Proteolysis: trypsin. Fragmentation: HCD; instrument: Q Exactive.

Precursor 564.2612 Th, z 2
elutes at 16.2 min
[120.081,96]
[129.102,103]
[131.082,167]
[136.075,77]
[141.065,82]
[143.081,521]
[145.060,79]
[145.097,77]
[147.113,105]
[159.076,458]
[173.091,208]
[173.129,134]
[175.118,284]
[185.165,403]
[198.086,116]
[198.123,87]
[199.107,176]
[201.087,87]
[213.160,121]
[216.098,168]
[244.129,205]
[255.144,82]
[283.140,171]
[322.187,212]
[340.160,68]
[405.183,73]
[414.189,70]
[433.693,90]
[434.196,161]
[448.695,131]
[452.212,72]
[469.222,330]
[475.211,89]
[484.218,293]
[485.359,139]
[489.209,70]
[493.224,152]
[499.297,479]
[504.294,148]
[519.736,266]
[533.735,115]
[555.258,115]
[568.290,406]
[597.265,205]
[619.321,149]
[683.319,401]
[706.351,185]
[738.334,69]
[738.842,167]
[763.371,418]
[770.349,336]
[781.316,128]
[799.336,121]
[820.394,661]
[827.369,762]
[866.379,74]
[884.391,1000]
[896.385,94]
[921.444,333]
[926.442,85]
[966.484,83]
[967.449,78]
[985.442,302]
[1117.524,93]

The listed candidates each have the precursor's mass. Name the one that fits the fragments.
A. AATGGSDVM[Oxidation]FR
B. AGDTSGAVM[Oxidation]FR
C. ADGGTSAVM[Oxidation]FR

Answer: A

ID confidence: confident
Peak labels: 120.081 Imm-F; 131.082 internal TG-CO; 141.065 internal TG-H2O; 143.081 b2; 145.060 internal GS; 145.097 internal AT-CO; 159.076 internal TG; 173.091 internal AT; 175.118 y1; 198.086 internal TGG-H2O; 216.098 internal TGG; 244.129 b3; 283.140 b4-H2O; 322.187 y2; 340.160 b5-H2O; 405.183 y7-H2O^2; 414.189 y7^2; 433.693 y8-H2O^2; 469.222 y3; 484.218 y9-H2O^2; 493.224 y9^2; 504.294 y4-CH4SO; 519.736 y10-H2O^2; 555.258 parent-H2O^2; 568.290 y4; 619.321 y5-CH4SO; 683.319 y5; 706.351 y6-CH4SO; 763.371 y7-CH4SO; 770.349 y6; 820.394 y8-CH4SO; 827.369 y7; 866.379 y8-H2O; 884.391 y8; 921.444 y9-CH4SO; 985.442 y9